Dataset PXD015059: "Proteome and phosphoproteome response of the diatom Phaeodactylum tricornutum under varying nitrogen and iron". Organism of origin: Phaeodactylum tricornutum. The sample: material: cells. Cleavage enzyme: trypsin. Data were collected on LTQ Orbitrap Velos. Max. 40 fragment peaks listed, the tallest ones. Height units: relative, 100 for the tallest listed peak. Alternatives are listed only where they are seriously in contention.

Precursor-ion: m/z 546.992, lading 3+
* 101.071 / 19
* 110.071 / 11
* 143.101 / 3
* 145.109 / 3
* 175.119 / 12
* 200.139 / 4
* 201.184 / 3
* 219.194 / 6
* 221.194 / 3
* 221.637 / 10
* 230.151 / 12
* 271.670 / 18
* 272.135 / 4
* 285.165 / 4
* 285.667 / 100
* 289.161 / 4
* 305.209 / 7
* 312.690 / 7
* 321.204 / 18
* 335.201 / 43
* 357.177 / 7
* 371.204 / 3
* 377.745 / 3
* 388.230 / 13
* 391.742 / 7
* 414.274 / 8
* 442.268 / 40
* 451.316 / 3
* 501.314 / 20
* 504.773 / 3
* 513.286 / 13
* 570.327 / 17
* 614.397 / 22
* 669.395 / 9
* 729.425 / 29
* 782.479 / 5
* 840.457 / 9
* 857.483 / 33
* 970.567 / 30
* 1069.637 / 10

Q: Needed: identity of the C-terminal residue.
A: The residue is arginine (R).

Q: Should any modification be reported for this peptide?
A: The answer is yes: an iTRAQ 8-plex tag on the N-terminus.

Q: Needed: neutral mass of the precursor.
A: Taking the proton mass 1.00728 off the m/z and then multiplying by 3 gives 1637.954 Da.

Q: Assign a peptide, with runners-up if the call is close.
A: [iTRAQ8plex]-HQVLQDIIVNR, 0.99

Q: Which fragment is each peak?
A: y1 175.12, y2 289.16, y3 388.23, y4 501.31, y5 614.40, y6 729.43, y7 857.48, y8 970.57, y9 1069.64, b1 442.27, b1^2 221.64, b2 570.33, b2^2 285.67, b3 669.40, b3^2 335.20, b4 782.48, b4^2 391.74, b6^2 513.29, y2-NH3 272.14, y3-NH3 371.20, y7-NH3 840.46, b6-NH3^2 504.77, a1 414.27, LQD internal 357.18, imm. Q 101.07, imm. H 110.07, intact tag 305.21

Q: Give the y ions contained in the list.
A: y1, y2, y3, y4, y5, y6, y7, y8 and y9.

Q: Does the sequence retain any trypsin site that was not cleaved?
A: Count: 0.